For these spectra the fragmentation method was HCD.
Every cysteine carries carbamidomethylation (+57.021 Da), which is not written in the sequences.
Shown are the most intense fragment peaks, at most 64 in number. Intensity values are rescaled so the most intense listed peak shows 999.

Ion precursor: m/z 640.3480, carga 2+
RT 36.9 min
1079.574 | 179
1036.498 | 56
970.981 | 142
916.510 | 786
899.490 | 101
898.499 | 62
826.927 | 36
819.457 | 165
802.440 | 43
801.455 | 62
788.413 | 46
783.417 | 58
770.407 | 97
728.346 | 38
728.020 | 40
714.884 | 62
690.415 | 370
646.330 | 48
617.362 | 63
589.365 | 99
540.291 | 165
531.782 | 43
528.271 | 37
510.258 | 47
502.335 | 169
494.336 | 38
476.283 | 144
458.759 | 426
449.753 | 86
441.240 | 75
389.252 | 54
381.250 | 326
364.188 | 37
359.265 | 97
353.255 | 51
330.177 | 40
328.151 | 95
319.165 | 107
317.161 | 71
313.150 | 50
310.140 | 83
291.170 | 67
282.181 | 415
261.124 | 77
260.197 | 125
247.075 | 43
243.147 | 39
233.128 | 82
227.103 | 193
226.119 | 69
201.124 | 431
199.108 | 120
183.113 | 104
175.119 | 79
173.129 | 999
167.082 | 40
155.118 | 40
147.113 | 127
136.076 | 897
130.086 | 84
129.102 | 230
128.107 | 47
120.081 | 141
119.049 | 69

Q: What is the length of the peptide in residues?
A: Residues: 11.

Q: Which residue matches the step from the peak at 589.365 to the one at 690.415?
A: The separation is 101.050, consistent with threonine (T) at residue mass 101.048.

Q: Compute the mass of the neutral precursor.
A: 1278.681 Da, where the mass equals 2 times (m/z − 1.00728).

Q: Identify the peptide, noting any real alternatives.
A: SIYPETLSNKK
Estimated probability: 99%
Alternatives: none

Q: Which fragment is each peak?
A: y_1 (147.113), y_3 (389.252), y_4 (476.283), y_5 (589.365), y_6 (690.415), y_7 (819.457), y_8 (916.510), y_8^2 (458.759), y_9 (1079.574), y_9^2 (540.291), b_2 (201.124), b_3 (364.188), y_1-H2O (129.102), y_1-NH3 (130.086), y_8-H2O (898.499), y_8-NH3 (899.490), y_8-H2O^2 (449.753), y_9-NH3^2 (531.782), b_2-H2O (183.113), a_2 (173.129), int. PE-CO (199.108), int. PE (227.103), int. YP-CO (233.128), int. NK (243.147), int. YP (261.124), int. PET-H2O (310.140), int. PET (328.151), int. SNK (330.177), int. PETLS (528.271), imm(Y) (136.076)